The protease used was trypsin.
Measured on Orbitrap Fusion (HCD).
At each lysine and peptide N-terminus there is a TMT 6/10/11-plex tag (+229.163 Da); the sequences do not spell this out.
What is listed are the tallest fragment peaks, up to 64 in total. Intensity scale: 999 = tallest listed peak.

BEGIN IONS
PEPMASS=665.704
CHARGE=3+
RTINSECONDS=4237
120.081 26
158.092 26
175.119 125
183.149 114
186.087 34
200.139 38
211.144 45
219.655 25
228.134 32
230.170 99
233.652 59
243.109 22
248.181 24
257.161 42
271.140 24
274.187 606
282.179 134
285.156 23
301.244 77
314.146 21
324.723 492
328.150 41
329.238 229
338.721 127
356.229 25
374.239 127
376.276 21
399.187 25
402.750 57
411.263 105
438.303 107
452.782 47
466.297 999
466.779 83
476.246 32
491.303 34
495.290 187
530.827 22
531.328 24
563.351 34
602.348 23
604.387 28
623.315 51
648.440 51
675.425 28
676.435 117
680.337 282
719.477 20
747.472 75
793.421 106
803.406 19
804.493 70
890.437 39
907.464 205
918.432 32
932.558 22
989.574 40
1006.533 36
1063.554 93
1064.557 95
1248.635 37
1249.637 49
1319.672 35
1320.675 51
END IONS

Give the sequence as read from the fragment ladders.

At charge 3+, a precursor m/z of 665.704 gives a neutral mass of 1994.090 Da.

y fragments, read from the C-terminus, starting with one water and one proton (19.018):
y1 175.119: +156.101 = R
y2 274.187: +99.068 = V
y4 476.246: +202.059 = possibly A + M, or C + V, or D + S (order not shown)
y5 623.315: +147.069 = F
y6 680.337: +57.022 = G
y7 793.421: +113.084 = L/I
y8 907.464: +114.043 = N
y9 1006.533: +99.069 = V
y10 1063.554: +57.021 = G
y12 1248.635: +185.081 = possibly A + N, or G + Q (order not shown)
y13 1319.672: +71.037 = A
Between the last y ion and the whole peptide (MH+): 675.43 = an open gap

b fragments, read from the N-terminus, starting with one proton (1.007):
b1 329.238: +328.231 = V with the terminal +229.16
b2 466.297: +137.059 = H
b3 563.351: +97.054 = P
b4 676.435: +113.084 = L/I
b5 747.472: +71.037 = A
b6 804.493: +57.021 = G
b7 932.558: +128.065 = Q
b8 989.574: +57.016 = G

Partial sequence: VHPLAGQGVNLGF[gap 202.059]VR. Mass does not tell L from I, so L stands for either.

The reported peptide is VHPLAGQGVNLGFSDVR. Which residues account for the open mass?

202.059 = SD (calculated 202.059)
Peptide mass: 1994.090 Da (calculated).

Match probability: 99%
Assigned peaks: 120.08: Imm-F; 158.09: y_1-NH3; 175.12: y_1; 183.15: internal PL-CO; 186.09: internal GQ; 200.14: internal NL-CO; 211.14: internal PL; 228.13: internal NL; 230.17: tag ion; 233.65: b_2(2+); 243.11: internal GQG; 257.16: y_2-NH3; 271.14: internal GVN; 274.19: y_2; 282.18: b_3(2+); 285.16: internal QGV; 301.24: a_1; 314.15: internal AGQG; 329.24: b_1; 338.72: b_4(2+); 374.24: b_5(2+); 402.75: b_6(2+); 438.30: a_2; 466.30: b_2; 466.78: b_7(2+); 476.25: y_4; 495.29: b_8(2+); 563.35: b_3; 623.32: y_5; 648.44: a_4; 676.44: b_4; 680.34: y_6; 719.48: a_5; 747.47: b_5; 793.42: y_7; 804.49: b_6; 890.44: y_8-NH3; 907.46: y_8; 932.56: b_7; 989.57: b_8; 1006.53: y_9; 1063.55: y_10; 1064.56: y_10 isotope; 1248.64: y_12; 1249.64: y_12 isotope; 1319.67: y_13; 1320.68: y_13 isotope